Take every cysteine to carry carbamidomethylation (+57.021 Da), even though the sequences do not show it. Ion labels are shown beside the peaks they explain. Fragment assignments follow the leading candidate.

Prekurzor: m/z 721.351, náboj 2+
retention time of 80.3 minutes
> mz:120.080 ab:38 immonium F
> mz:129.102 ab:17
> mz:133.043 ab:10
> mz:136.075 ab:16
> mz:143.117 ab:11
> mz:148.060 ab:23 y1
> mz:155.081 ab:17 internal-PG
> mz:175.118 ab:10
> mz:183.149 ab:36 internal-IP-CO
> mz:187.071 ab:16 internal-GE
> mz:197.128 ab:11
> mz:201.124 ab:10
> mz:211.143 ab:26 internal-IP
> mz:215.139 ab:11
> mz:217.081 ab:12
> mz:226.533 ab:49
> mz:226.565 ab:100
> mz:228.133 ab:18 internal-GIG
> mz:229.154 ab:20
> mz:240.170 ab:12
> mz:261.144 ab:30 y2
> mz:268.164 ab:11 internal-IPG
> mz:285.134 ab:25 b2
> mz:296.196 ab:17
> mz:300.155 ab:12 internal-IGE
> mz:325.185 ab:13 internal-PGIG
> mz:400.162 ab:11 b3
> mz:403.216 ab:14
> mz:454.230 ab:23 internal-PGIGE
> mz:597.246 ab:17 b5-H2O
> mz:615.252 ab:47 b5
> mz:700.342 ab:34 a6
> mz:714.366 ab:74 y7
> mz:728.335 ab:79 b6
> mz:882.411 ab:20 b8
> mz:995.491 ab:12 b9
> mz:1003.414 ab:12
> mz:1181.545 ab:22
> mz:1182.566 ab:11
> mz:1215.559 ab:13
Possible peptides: {"HFDSQIPGIGELE": "almost certain"}
Modified residues: none; Formula: C64H96N16O22; Monoisotopic mass: 1440.6885 Da; Matched intensity: 61%; Bond coverage: 8 of 12; Species: Fervidobacterium changbaicum; Cleavage: one end was not made by the enzyme; Stretches of unproven order: H1-F2, S4-Q5, P7-G8, G10-E11

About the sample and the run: Sample: Fervidobacterium changbaicum. Experimental condition: strain: CBS-1; genome: CP026721. The proteins were cleaved with trypsin. Source instrument: Orbitrap Exploris 480.